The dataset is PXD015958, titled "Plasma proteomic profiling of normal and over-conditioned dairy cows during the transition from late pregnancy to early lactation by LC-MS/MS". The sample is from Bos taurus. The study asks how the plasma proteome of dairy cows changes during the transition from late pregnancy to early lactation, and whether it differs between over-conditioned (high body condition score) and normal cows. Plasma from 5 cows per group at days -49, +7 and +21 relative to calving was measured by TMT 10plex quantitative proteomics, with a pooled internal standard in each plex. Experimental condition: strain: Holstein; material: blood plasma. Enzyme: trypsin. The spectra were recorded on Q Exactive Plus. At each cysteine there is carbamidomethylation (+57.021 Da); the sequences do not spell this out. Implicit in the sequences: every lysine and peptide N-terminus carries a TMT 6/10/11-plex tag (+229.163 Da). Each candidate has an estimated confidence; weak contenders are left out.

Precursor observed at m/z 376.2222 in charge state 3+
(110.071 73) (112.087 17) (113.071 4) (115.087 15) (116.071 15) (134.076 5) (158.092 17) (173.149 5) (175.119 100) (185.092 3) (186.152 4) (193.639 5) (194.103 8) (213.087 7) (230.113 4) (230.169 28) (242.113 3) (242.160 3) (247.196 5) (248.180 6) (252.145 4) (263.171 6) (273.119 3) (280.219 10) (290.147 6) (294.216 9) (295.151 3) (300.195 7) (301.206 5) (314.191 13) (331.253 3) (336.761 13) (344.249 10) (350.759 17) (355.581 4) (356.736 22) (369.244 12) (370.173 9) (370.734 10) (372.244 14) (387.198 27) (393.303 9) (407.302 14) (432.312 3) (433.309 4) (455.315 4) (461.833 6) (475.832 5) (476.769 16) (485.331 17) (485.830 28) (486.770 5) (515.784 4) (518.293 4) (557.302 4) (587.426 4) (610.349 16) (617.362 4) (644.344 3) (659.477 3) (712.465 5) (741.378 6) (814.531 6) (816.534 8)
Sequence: RPSGIPDR (prob. 0.99)
Modifications: only the fixed ones | Theoretical neutral mass: 1125.6457 Da | Precursor error: -0.9 ppm | Cleavages seen: 6 of 7 | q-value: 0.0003
Ions assigned:
112.087  imm. R-NH3
158.092  y1-NH3
175.119  y1
193.639  b1^2+
194.103  y3^2+
230.169  whole tag
242.113  PSG internal
273.119  y2-NH3
290.147  y2
314.191  b4^2+
370.173  y3-NH3
370.734  b5^2+
387.198  y3
476.769  b7^2+
557.302  y5
610.349  b4-NH3